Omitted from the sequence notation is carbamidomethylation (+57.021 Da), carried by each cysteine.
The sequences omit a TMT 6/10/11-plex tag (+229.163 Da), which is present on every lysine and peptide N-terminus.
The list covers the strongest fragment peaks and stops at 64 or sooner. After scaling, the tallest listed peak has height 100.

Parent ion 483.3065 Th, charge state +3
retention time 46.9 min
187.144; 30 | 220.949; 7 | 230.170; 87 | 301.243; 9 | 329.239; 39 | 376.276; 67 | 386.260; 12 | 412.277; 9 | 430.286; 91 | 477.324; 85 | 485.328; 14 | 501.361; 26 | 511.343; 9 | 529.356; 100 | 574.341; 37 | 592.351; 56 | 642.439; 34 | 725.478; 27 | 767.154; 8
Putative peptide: VTVITLDTK
Confidence: 99%
Other contenders: none
Theoretical neutral mass: 1446.9063 Da | Precursor error: -6.0 ppm | Intensity explained: 91% | Cleavages seen: 7 of 8 | Order not shown by the fragments: T5-L6
Interpreted peaks: whole tag 230.170 | a1 301.243 | b1 329.239 | y1 376.276 | b2-H2O 412.277 | b2 430.286 | y2 477.324 | a3 501.361 | b3-H2O 511.343 | b3 529.356 | y3-H2O 574.341 | y3 592.351 | b4 642.439 | b5-H2O 725.478

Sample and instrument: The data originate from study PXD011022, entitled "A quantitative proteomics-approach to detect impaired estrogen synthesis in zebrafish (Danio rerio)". The specimen is from Danio rerio. Proteolysis was carried out with trypsin. Data acquired on Q Exactive.